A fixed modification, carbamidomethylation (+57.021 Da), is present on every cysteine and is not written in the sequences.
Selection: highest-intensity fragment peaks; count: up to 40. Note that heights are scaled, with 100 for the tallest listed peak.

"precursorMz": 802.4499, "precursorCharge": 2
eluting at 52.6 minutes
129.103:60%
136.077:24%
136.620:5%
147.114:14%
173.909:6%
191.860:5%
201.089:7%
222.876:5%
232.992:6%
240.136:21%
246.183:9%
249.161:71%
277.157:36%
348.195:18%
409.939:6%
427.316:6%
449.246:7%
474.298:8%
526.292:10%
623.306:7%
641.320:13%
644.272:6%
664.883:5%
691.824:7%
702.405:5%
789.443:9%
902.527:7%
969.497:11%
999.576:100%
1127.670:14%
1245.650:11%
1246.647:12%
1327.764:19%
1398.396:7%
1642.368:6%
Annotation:
147.114 y1
246.183 y2
474.298 y4
702.405 y6
789.443 y7
902.527 y8
999.576 y9
1127.670 y10
1327.764 y12
277.157 b2
348.195 b3
1245.650 b11
129.103 y1-H2O
249.161 a2
201.089 int AE
526.292 int PLSID
641.320 int PLSIDD
136.077 imm Y
1246.647 b11 M+1
Candidate sequences:
  YIAEKPLSIDDIVK | almost certain, 99%
Mods: none
Calculated monoisotopic mass: 1602.8869 Da
Share of listed intensity explained: 79%
Backbone bonds with an ion: 11 of 13
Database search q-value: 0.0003
Termini: one end was not made by the enzyme
Residues the ladder does not order: Y1-I2, I9-D10

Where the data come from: The peptides result from digestion with trypsin. MS2 spectra: HCD, acquired on Orbitrap Exploris 480.